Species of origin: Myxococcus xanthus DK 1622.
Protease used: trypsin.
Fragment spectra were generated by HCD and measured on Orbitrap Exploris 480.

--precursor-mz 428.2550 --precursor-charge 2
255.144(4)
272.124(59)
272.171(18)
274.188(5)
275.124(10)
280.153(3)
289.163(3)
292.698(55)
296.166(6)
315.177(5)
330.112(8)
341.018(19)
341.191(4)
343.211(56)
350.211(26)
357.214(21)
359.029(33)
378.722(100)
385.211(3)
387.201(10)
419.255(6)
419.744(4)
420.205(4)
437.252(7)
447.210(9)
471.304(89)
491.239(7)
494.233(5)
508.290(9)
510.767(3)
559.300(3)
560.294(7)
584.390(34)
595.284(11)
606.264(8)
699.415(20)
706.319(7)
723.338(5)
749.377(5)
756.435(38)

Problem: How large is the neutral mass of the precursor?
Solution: 854.495 Da, where the mass equals 2 times (m/z − 1.00728).

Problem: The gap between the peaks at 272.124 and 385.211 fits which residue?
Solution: Between the peaks lies a gap of 113.087, matching leucine or isoleucine (L/I), for which the residue mass is 113.084.

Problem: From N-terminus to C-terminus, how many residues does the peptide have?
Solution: 8 residues long.

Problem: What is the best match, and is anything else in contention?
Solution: VGDIKAPR - confident, 99%

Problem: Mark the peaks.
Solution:
y(2)-NH3	255.14
b(3)	272.12
y(2)	272.17
y(5)²⁺	292.70
y(3)	343.21
y(6)²⁺	350.21
a(4)	357.21
y(7)²⁺	378.72
b(4)	385.21
prec-H2O²⁺	419.26
prec-NH3²⁺	419.74
y(4)	471.30
y(5)	584.39
y(6)	699.42
y(7)	756.44

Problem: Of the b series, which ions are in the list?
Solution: b3 and b4.

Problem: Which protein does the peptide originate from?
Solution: Bactofilin BacO (bacO, Q1D3H1), residues 99 to 106.

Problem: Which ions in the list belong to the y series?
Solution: y2, y3, y4, y5, y6 and y7.

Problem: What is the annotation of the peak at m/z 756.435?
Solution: The peak at m/z 756.435 is y(7): the last 7 residues (GDIKAPR), charge 1+.